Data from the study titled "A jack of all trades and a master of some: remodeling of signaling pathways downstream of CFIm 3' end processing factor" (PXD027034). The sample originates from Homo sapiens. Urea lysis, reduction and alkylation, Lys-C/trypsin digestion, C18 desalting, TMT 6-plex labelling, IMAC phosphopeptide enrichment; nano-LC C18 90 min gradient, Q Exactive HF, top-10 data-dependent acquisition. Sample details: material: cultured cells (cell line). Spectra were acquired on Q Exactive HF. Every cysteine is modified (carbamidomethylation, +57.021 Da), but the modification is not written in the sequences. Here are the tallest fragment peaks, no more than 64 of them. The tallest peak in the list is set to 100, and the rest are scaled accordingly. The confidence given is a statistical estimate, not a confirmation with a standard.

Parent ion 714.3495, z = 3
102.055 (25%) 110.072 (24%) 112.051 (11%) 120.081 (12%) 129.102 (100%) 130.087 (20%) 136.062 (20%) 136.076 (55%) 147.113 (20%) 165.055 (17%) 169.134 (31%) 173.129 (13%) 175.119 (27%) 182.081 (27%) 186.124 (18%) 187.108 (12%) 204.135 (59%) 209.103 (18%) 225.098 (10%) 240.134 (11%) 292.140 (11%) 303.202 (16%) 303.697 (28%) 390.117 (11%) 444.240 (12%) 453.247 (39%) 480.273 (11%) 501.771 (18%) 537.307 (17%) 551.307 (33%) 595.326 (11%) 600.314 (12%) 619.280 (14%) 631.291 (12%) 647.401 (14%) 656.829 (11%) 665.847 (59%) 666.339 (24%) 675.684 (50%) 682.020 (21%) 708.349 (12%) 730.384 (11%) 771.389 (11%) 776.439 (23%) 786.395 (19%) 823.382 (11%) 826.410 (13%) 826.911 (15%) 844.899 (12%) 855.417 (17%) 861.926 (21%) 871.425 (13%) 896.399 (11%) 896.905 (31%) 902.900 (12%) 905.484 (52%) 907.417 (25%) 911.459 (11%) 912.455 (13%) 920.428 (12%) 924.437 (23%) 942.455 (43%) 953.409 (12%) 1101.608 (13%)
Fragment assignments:
147.113  y(1)
204.135  y(2)
303.202  y(3)
786.395  y(8)
953.409  y(9)
647.401  b(5)
776.439  b(6)
905.484  b(7)
453.247  b(7)^2+
501.771  b(8)^2+
1101.608  b(9)
551.307  b(9)^2+
129.102  y(1)-H2O
130.087  y(1)-NH3
186.124  y(2)-H2O
187.108  y(2)-NH3
942.455  y(10)-H3PO4
444.240  b(7)-H2O^2+
708.349  precursor-H2O^3+
102.055  Imm-E
120.081  Imm-F
Interpretation: RKFSKEEPVSS[+79.9663]GPEEAVGK
Certainty: 75%
Not ruled out: RKFSKEEPVS[+79.9663]SGPEEAVGK, 20%
Positional isomers that this scan does not fully resolve.
From protein: Nucleolar protein 56 (NOP56, O00567) | Taxon: Homo sapiens